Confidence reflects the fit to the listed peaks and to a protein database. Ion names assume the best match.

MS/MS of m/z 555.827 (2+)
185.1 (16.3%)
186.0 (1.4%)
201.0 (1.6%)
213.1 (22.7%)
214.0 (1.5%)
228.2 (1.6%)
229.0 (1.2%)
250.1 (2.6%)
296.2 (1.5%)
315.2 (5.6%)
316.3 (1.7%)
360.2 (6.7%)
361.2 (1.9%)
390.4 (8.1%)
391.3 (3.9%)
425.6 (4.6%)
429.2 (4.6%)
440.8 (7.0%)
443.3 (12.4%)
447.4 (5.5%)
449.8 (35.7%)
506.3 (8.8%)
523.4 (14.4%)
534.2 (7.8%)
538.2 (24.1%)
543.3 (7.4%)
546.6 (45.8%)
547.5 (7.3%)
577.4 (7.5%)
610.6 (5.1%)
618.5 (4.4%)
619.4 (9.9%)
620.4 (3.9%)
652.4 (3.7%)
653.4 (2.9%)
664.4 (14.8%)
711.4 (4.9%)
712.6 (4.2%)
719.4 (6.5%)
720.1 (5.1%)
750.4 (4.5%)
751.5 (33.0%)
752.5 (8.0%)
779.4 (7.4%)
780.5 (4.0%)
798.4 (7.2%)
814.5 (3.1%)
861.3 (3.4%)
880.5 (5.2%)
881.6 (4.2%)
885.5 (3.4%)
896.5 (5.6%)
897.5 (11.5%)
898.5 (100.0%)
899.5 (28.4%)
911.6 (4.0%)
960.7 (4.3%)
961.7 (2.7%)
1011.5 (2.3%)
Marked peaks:
y2 +VK[Label:2H(4)]: 250.1
y6: 577.4
y7 +S: 664.4
y8 +S: 751.5
y9 +F: 898.5
y9²⁺: 449.8
y10 +L: 1011.5
b2 +VL: 213.1
b3 +F: 360.2
b4 +S: 447.4
b5 +S: 534.2
b9: 861.3
y9-H2O: 880.5
b4-H2O: 429.2
a2: 185.1
y10²⁺ or a5: 506.3
p-H2O²⁺: 546.6
b3 13C: 361.2
y8 13C: 752.5
y9 13C: 899.5
Shortlist:
#1 VLFSSNGGVVK[Label:2H(4)] (99%)
Formula: C50H79[2H]4N13O15 | Calculated mass: 1109.6383 Da | Bond coverage: 6 of 10 | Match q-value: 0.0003 | Source protein: Polypyrimidine tract-binding protein 1 (PTBP1, P26599) | Position in protein: 498-508 | Organism: Homo sapiens | Neutral mass: 1109.639 Da | Residues the ladder does not order: N6-V9, V10-K11

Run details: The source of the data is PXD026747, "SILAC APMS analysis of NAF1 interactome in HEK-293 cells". Source organism: Homo sapiens. Digestion enzyme: trypsin. Tandem mass spectra were obtained on LTQ Orbitrap Elite. Fragments were measured at unit resolution, so match them within 0.5 m/z.